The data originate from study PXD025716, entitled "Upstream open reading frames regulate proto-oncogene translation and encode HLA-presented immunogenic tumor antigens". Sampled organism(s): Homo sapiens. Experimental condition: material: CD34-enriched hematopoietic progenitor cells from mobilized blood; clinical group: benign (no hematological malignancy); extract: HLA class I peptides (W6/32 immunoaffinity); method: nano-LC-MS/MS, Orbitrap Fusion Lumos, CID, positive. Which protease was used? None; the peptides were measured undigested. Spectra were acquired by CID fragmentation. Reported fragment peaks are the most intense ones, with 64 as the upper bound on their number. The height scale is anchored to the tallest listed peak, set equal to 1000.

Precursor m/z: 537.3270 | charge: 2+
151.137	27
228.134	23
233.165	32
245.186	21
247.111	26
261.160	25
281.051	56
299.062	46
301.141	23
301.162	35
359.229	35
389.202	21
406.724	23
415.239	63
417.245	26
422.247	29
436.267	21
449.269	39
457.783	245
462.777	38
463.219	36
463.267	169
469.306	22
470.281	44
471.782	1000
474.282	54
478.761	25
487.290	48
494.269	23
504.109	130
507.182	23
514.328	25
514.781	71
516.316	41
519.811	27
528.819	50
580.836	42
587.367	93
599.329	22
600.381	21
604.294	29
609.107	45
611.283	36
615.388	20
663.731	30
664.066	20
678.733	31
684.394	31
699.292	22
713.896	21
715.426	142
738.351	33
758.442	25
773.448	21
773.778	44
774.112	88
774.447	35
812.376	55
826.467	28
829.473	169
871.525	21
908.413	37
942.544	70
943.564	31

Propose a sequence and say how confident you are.
- ARVFLQNLL (confidence 0.99)

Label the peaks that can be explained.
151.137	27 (unknown)
228.134	23 (internal NL)
233.165	32 (internal FL-28)
245.186	21 (y2)
247.111	26 (unknown)
261.160	25 (internal FL)
281.051	56 (unknown)
299.062	46 (unknown)
301.141	23 (unknown)
301.162	35 (unknown)
359.229	35 (y3)
389.202	21 (unknown)
406.724	23 (b7-17^2+)
415.239	63 (b7^2+)
417.245	26 (unknown)
422.247	29 (unknown)
436.267	21 (unknown)
449.269	39 (unknown)
457.783	245 (unknown)
462.777	38 (b8-18^2+)
463.219	36 (unknown)
463.267	169 (b8-17^2+)
469.306	22 (unknown)
470.281	44 (unknown)
471.782	1000 (b8^2+)
474.282	54 (b4)
478.761	25 (unknown)
487.290	48 (y4)
494.269	23 (unknown)
504.109	130 (unknown)
507.182	23 (unknown)
514.328	25 (unknown)
514.781	71 (unknown)
516.316	41 (unknown)
519.811	27 (unknown)
528.819	50 (parent-17^2+)
580.836	42 (unknown)
587.367	93 (b5)
599.329	22 (unknown)
600.381	21 (y5)
604.294	29 (unknown)
609.107	45 (unknown)
611.283	36 (unknown)
615.388	20 (unknown)
663.731	30 (unknown)
664.066	20 (unknown)
678.733	31 (unknown)
684.394	31 (unknown)
699.292	22 (unknown)
713.896	21 (unknown)
715.426	142 (b6)
738.351	33 (unknown)
758.442	25 (unknown)
773.448	21 (unknown)
773.778	44 (unknown)
774.112	88 (unknown)
774.447	35 (unknown)
812.376	55 (unknown)
826.467	28 (unknown)
829.473	169 (b7)
871.525	21 (unknown)
908.413	37 (unknown)
942.544	70 (b8)
943.564	31 (unknown)
Apparently also in the isolation window: AMIELVERL/2 at m/z 537.30, with y3 417.25, y4 516.32, y6 758.44, y7 871.53